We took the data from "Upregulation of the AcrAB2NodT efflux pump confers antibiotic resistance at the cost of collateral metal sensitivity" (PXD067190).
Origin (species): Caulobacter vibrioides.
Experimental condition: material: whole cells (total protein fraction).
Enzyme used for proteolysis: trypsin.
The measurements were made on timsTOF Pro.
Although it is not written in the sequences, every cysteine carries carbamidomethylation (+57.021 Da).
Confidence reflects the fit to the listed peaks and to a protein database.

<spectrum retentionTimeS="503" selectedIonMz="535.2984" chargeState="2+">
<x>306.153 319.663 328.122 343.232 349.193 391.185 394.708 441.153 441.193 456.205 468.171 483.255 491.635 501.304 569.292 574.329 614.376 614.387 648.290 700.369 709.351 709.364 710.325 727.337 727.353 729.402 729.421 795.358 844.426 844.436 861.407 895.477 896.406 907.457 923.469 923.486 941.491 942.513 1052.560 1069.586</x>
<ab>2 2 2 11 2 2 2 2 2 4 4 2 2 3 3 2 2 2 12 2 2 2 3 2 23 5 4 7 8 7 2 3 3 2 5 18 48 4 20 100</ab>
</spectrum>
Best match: KPDDISAPVK
Conf.: near certain
Modifications: none; Molecular formula: C47H80N12O16; Error: +0.7 ppm; Protein: TonB-dependent receptor, putative (CC_2819, Q9A4L2)
Fragment matches: 319.663 (b6-18(2+)), 343.232 (y3), 456.205 (b4), 501.304 (y5), 569.292 (b5), 614.387 (y6), 709.351 (b7-18), 710.325 (b7-17), 727.353 (b7), 729.421 (y7), 844.436 (y8), 923.486 (b9), 941.491 (y9), 1069.586 (precursor)